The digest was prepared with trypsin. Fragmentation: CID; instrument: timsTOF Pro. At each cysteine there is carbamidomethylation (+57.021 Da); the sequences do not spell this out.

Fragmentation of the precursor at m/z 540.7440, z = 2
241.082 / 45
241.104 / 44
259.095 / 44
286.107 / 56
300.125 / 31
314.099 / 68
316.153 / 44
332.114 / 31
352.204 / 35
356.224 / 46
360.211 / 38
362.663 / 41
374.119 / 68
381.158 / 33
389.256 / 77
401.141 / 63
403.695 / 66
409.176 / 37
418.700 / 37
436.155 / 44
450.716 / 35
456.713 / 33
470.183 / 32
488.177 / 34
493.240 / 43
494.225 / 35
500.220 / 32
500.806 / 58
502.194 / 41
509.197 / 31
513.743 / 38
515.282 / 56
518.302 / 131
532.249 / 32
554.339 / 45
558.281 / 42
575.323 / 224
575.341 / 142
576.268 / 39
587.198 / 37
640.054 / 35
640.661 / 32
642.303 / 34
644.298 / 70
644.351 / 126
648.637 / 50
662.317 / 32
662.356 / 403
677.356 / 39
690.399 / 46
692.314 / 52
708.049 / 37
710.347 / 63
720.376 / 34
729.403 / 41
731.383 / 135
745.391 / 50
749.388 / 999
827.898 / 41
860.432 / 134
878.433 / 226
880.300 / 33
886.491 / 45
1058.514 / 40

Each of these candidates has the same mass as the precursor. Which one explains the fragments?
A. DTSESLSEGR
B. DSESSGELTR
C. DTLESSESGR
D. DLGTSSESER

B: DSESSGELTR. In terms of matched b and y ions, the counts are 0 for A, 7 for B, 0 for C and 0 for D.

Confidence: almost certain
Fragment assignments:
| m/z | ion |
|---|---|
| 332.114 | b3+ |
| 389.256 | y3+ |
| 518.302 | y4+ |
| 575.323 | y5+ |
| 644.351 | y6-H2O+ |
| 662.356 | y6+ |
| 731.383 | y7-H2O+ |
| 749.388 | y7+ |
| 878.433 | y8+ |